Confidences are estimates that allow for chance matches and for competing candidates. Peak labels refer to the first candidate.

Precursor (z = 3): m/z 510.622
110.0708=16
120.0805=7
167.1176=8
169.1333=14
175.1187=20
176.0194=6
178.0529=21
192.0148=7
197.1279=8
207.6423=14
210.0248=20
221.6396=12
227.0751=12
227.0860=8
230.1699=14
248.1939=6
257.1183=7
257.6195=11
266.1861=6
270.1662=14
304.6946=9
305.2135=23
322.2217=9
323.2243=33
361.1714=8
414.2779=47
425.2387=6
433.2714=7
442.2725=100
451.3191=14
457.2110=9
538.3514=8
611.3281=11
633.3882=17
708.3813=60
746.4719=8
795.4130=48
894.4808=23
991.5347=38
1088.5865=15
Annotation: 175.1187 y1, 611.3281 y5, 708.3813 y6, 795.4130 y7, 894.4808 y8, 991.5347 y9, 1088.5865 y10, 442.2725 b1, 221.6396 b1^2+, 270.1662 b2^2+, 414.2779 a1, 169.1333 internal PV-28, 197.1279 internal PV, 110.0708 immonium H, 120.0805 immonium F, 305.2135 cleaved tag
Leading candidate: [+304.2071]-HPPVSPAFAFR
Assignment confidence: 0.99
Chemical formula: C67[13C]7H109N17[15N]2O16 | Calculated monoisotopic mass: 1528.8475 Da | Intensity explained: 63% | Bonds covered: 7 of 10 | Residues whose order the peaks leave open: A7-F10

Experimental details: The digest was prepared with trypsin. The instrument was Orbitrap Exploris 480. Peaks come from MaxQuant's processed lists, in which most multiply charged fragments are given as 1+.